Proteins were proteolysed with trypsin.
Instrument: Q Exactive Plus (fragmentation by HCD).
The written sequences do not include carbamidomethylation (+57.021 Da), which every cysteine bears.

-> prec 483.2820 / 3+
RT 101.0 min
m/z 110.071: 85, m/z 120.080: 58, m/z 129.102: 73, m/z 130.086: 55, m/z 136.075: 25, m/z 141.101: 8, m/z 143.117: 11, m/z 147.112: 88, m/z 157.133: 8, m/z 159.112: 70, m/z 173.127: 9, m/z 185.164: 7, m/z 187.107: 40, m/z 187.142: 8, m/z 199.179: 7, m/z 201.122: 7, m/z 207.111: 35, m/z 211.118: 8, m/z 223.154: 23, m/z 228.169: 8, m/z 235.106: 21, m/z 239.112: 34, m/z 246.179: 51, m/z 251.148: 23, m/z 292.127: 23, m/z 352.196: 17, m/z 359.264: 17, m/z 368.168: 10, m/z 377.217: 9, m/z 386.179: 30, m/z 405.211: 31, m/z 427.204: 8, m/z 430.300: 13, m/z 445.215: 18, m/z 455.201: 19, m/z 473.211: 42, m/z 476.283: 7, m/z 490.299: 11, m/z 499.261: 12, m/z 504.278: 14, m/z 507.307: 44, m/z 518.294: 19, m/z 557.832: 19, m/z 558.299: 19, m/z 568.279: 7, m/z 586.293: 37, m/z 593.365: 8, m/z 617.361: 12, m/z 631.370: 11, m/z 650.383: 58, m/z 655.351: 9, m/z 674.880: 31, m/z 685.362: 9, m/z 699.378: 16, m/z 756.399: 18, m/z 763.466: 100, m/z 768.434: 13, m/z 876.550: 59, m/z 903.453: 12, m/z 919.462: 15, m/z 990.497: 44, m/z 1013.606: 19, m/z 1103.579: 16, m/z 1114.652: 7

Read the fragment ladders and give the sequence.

Charge 3+ and m/z 483.2820 put the neutral mass of the precursor at 1446.824 Da.

The y series goes from the C-terminus, and its starting value is water plus a proton (19.018):
y1 147.112: +128.094 = K
y2 246.179: +99.067 = V
y3 359.264: +113.085 = L/I
y4 430.300: +71.036 = A
y5 593.365: +163.065 = Y
y6 650.383: +57.018 = G
y7 763.466: +113.083 = L/I
y8 876.550: +113.084 = L/I
y9 1013.606: +137.056 = H
y10 1114.652: +101.046 = T
Going from the last y ion to the whole peptide (MH+): 333.18 = an unread stretch

b series read N-terminus first; origin at a proton (1.007):
b2 187.107: +186.100 = a mass that would fit S + V
b ion 685.362: +498.255 = an unread stretch

Joining the ladders at b 187.107 and y 1114.652: 147.08 = F

Result: {186.100}FTHLLGYALVK, incomplete where a mass is shown. I and L are not distinguished.

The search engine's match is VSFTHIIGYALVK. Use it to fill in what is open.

186.100: VS, 186.100 by calculation
Total: 1446.823 Da calculated, 1446.824 Da from the precursor.

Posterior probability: 0.99
Fragment assignments: H immonium 110.071, F immonium 120.080, y1-18 129.102, y1-17 130.086, Y immonium 136.075, y1 147.112, a2 159.112, b2 187.107, int. SF-28 207.111, int. TH-28 211.118, int. HI-28 223.154, y2-18 228.169, int. SF 235.106, int. TH 239.112, y2 246.179, int. HI 251.148, int. GYA 292.127, int. THI 352.196, y3 359.264, int. FTH-18 368.168, int. FTH 386.179, int. IGYA 405.211, y4 430.300, int. SFTH 473.211, int. FTHI 499.261, y9^2 507.307, y10^2 557.832, y5 593.365, y11^2 631.370, y6 650.383, y12^2 674.880, b6 685.362, y7 763.466, y8 876.550, y9 1013.606, y10 1114.652